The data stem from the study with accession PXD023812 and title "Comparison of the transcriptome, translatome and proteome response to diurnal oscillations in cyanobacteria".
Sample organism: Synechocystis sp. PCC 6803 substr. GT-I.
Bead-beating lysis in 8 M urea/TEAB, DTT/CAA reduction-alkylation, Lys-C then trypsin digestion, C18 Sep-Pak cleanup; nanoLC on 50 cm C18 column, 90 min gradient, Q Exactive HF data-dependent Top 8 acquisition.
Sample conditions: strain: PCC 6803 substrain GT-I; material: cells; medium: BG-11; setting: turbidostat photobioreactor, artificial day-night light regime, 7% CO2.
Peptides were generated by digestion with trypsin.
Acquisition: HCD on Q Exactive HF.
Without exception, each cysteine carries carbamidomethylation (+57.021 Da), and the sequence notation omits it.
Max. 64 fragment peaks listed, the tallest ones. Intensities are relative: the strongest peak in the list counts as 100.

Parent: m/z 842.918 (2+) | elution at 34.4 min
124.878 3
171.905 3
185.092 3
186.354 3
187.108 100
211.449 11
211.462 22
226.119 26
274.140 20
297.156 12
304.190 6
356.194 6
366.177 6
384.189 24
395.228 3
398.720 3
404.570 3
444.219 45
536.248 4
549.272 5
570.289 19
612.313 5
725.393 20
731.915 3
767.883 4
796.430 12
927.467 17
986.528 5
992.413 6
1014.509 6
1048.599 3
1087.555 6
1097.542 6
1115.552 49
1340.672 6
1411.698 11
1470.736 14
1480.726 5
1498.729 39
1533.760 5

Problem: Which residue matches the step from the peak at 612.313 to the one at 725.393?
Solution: The spacing comes out at 113.080. That corresponds to leucine or isoleucine (L/I), residue mass 113.084.

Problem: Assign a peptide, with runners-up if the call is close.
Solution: RTADPAIAMSTPQASPA
Match confidence: confident, 99%
Close rivals: -

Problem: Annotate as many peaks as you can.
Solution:
m/z 185.09: internal SP
m/z 187.11: y2
m/z 226.12: internal PQ
m/z 274.14: y3
m/z 297.16: internal PQA
m/z 384.19: internal PQAS
m/z 398.72: b8++
m/z 444.22: b4
m/z 549.27: b11-H2O++
m/z 570.29: y6
m/z 612.31: b6
m/z 725.39: b7
m/z 796.43: b8
m/z 927.47: b9
m/z 1014.51: b10
m/z 1087.56: a11
m/z 1097.54: b11-H2O
m/z 1115.55: b11
m/z 1340.67: b13
m/z 1411.70: b14
m/z 1470.74: a15
m/z 1480.73: b15-H2O
m/z 1498.73: b15

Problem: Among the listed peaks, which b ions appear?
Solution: b4, b6, b7, b8, b9, b10, b11, b13, b14 and b15.

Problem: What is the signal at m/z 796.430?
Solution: m/z 796.430 = b8; the first 8 residues (RTADPAIA), charge 1+.

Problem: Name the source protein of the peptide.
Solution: Ribonuclease Z (rnz, Q55132), residues 310 to 326.